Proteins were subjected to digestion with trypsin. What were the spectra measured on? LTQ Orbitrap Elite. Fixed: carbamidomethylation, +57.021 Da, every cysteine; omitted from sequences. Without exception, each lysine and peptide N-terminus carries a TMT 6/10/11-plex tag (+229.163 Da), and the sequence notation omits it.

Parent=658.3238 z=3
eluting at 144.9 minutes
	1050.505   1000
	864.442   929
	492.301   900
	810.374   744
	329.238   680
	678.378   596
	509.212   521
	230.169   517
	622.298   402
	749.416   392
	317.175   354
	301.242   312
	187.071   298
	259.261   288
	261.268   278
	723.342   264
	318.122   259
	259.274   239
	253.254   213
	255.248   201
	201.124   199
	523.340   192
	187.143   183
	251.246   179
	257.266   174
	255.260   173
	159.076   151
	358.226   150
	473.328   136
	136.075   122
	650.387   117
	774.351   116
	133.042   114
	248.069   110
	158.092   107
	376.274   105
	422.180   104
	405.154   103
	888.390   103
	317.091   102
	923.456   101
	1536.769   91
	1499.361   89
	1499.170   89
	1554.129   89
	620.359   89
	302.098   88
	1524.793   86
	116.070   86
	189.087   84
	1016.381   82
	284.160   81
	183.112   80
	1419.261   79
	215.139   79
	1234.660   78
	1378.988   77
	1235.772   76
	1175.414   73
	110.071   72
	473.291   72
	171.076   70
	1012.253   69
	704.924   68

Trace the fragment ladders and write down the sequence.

Neutral precursor mass: 1971.950 Da, from m/z 658.3238 at charge 3+.

We read the y series from the C-terminus, starting from water plus a proton (19.018):
y? 422.180: +403.162 = a stretch of undetermined residues
y? 509.212: +87.032 = S
y? 622.298: +113.086 = L/I
y? 723.342: +101.044 = T
y? 810.374: +87.032 = S
y? 923.456: +113.082 = L/I
Between the last y ion and the whole peptide (MH+): 1049.50 = a stretch of undetermined residues

b series (read from the N-terminus; start 1.007, a proton):
b1 329.238: +328.231 = V with the terminal +229.16
b2 492.301: +163.063 = Y
b3 678.378: +186.077 = W
b4 749.416: +71.038 = A
b5 864.442: +115.026 = D
b? 1050.505: +186.063 = a gap, perhaps W, or A + D, or E + G

Reading, N- to C-terminus: VYWAD[gap 186.063]LSTLS[gap 403.162] (unresolved stretches are given as masses). I and L are not distinguished.

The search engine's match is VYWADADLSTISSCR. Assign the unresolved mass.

186.063: AD, 186.064 by calculation
403.162: SC[Carbamidomethyl]R, 403.164 by calculation
The peptide's calculated mass is 1971.956 Da.

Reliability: confident, 99%
What each peak is:
- imm C(cam), 133.042
- imm Y, 136.075
- y1-NH3, 158.092
- internal AD-CO, 159.076
- internal ST-H2O, 171.076
- internal LS-H2O, 183.112
- internal AD, 187.071
- internal TI-CO, 187.143
- internal ST, 189.087
- internal LS, 201.124
- internal TI, 215.139
- tag ion, 230.169
- internal SC, 248.069
- a1, 301.242
- internal DAD, 302.098
- y2-NH3, 318.122
- b1, 329.238
- y3-NH3, 405.154
- y3, 422.180
- b2, 492.301
- y4, 509.212
- y5, 622.298
- a3, 650.387
- b3, 678.378
- y6, 723.342
- b4, 749.416
- y7, 810.374
- b5, 864.442
- y8, 923.456
- b7, 1050.505